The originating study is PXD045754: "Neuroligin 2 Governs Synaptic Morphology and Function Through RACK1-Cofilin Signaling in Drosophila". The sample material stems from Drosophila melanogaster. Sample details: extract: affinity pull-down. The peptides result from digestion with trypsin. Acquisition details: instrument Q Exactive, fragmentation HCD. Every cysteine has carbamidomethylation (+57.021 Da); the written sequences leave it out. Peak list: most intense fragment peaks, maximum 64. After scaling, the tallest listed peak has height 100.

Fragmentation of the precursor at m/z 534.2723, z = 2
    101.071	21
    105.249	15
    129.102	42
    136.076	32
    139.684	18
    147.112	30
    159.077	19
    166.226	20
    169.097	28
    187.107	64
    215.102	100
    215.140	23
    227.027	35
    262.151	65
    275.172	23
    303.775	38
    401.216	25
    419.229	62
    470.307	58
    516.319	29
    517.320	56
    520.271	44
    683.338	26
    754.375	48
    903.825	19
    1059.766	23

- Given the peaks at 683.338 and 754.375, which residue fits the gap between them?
  Spacing 71.037 -> alanine (A), residue mass 71.037.

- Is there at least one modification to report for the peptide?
  No, nothing to report.

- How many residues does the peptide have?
  The peptide is 10 residues long.

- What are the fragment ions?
  y1 +K = 147.112 | y2 +Q = 275.172 | y4 +GS = 419.229 | y5 +T = 520.271 | y6 +Y = 683.338 | y7 +A = 754.375 | b2 +VD = 215.102 | y1-H2O = 129.102 | y4-H2O = 401.216 | a2 = 187.107 | internal TG = 159.077 | imm Q = 101.071 | imm Y = 136.076

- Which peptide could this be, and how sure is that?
  VDVAYTGSQK, probability 99%

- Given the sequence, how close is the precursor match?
  By calculation the m/z is 534.2720, which means an error of +0.5 ppm.